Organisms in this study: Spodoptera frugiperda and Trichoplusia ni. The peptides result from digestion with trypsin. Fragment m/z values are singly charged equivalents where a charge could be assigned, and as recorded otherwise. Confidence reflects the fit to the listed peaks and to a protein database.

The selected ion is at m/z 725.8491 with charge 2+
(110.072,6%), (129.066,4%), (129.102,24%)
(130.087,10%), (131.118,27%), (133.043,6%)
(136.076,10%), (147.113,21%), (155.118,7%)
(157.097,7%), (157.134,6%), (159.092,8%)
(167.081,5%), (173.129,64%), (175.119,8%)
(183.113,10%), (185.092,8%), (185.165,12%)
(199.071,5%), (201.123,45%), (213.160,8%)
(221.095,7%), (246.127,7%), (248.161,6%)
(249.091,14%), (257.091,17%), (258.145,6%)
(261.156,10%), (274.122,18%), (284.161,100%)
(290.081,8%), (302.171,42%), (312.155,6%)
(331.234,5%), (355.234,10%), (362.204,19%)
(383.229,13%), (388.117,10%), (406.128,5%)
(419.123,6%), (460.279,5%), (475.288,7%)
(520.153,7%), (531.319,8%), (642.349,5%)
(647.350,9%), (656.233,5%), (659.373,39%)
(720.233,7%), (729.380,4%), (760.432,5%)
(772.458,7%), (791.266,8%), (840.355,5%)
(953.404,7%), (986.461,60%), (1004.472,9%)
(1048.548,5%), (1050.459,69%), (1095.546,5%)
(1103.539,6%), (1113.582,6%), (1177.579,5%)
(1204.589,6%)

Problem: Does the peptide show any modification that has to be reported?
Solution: Yes. Modification(s): carbamidomethylation on C2 and oxidation on M5.

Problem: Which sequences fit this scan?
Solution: LC(cam)EEM(ox)LPSITNK, very high, 99%

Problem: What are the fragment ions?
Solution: y1-H2O at 129.102, y1-NH3 at 130.087, immonium C(cam) at 133.043, y1 at 147.113, a2 at 246.127, y2 at 261.156, b2 at 274.122, y3 at 362.204, y4 at 475.288, y6-NH3 at 642.349, y6 at 659.373, y7 at 772.458, y10-CH4SO at 1113.582, y10 at 1177.579
Likely interfering peptide: SLTVPC(cam)M(ox)DAEALK (2+), giving b2 at 201.123, b3 at 302.171, y3 at 331.234, y4 at 460.279, y8 at 953.404, y9 at 1050.459